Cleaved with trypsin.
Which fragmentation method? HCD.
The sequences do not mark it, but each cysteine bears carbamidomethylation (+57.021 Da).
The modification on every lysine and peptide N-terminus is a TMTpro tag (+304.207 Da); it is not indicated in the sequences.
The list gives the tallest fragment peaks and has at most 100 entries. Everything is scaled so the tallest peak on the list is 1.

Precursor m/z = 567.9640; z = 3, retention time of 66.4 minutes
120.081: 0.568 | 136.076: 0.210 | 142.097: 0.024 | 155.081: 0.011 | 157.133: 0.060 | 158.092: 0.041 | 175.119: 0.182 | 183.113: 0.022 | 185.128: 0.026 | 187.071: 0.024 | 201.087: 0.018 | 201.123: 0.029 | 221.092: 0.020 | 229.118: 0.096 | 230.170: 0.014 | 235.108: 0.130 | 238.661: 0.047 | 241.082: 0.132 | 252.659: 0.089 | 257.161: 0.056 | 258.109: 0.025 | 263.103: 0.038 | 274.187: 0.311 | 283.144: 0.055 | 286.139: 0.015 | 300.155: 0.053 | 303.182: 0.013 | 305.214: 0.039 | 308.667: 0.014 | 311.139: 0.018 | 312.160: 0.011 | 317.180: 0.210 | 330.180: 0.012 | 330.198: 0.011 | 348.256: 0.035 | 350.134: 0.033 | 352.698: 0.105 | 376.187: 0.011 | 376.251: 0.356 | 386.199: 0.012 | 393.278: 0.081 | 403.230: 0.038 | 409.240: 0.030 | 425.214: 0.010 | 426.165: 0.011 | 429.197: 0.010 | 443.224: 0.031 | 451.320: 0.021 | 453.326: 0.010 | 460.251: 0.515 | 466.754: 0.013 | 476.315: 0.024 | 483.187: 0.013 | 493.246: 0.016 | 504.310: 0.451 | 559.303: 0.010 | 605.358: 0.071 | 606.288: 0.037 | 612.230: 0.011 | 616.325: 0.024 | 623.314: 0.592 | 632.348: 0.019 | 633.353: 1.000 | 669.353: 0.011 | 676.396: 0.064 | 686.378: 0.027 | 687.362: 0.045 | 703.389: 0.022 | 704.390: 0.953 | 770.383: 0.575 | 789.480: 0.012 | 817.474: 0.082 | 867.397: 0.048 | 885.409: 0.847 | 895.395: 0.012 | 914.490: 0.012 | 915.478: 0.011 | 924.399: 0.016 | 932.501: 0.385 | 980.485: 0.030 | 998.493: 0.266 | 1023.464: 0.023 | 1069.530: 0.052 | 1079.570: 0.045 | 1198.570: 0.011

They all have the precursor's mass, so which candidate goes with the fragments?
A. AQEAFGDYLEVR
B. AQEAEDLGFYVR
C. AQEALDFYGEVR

Choice C (AQEALDFYGEVR). Matches (b and y ions) = 10 for A, 9 for B and 18 for C.

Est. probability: 0.99
Fragment ions: 120.081 is F immonium; 136.076 is Y immonium; 157.133 is int(AL-CO); 158.092 is y1-NH3; 175.119 is y1; 185.128 is int(AL); 187.071 is int(GE); 201.087 is int(EA); 201.123 is int(LD-CO); 221.092 is int(YG); 229.118 is int(LD); 235.108 is int(DF-CO); 257.161 is y2-NH3; 258.109 is int(QE); 263.103 is int(DF); 274.187 is y2; 283.144 is int(FY-CO); 286.139 is int(GEV); 300.155 is int(ALD); 305.214 is intact tag; 311.139 is int(FY); 312.160 is y5^2; 348.256 is a1; 350.134 is int(YGE); 376.187 is int(LDF); 376.251 is b1; 386.199 is y3-NH3; 403.230 is y3; 426.165 is int(DFY); 429.197 is int(EALD); 443.224 is y4-NH3; 460.251 is y4; 476.315 is a2; 483.187 is int(DFYG); 504.310 is b2; 605.358 is a3; 606.288 is y5-NH3; 616.325 is b3-NH3; 623.314 is y5; 633.353 is b3; 676.396 is a4; 686.378 is b4-H2O; 687.362 is b4-NH3; 704.390 is b4; 770.383 is y6; 789.480 is a5; 817.474 is b5; 867.397 is y7-H2O; 885.409 is y7; 914.490 is b6-H2O; 915.478 is b6-NH3; 932.501 is b6; 980.485 is y8-H2O; 998.493 is y8; 1069.530 is y9; 1079.570 is b7; 1198.570 is y10